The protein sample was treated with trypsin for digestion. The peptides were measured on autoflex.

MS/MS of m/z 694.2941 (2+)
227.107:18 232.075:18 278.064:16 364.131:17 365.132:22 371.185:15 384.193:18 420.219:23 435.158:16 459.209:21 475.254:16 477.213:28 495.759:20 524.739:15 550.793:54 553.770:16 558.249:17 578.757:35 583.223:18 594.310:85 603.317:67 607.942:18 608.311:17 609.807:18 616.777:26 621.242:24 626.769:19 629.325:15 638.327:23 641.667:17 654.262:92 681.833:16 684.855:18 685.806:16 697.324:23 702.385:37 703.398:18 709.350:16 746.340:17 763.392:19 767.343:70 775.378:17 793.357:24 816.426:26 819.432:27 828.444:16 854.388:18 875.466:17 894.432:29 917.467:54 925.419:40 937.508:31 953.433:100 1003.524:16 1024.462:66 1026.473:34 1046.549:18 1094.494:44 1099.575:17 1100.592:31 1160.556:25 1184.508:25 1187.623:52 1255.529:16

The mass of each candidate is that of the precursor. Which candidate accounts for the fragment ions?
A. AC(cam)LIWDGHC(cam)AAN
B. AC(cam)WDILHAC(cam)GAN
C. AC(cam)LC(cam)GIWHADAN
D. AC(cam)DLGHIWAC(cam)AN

Pick D, AC(cam)DLGHIWAC(cam)AN. Matching the b and y ions to the spectrum gives 7 for A, 4 for B, 4 for C and 12 for D.

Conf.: very strong, 99%
Marked peaks: y3 = 364.131; y4 = 435.158; y5 = 621.242; y10²⁺ = 578.757; b2 = 232.075; b6 = 654.262; b7 = 767.343; b8 = 953.433; b8²⁺ = 477.213; b9 = 1024.462; b10 = 1184.508; b11 = 1255.529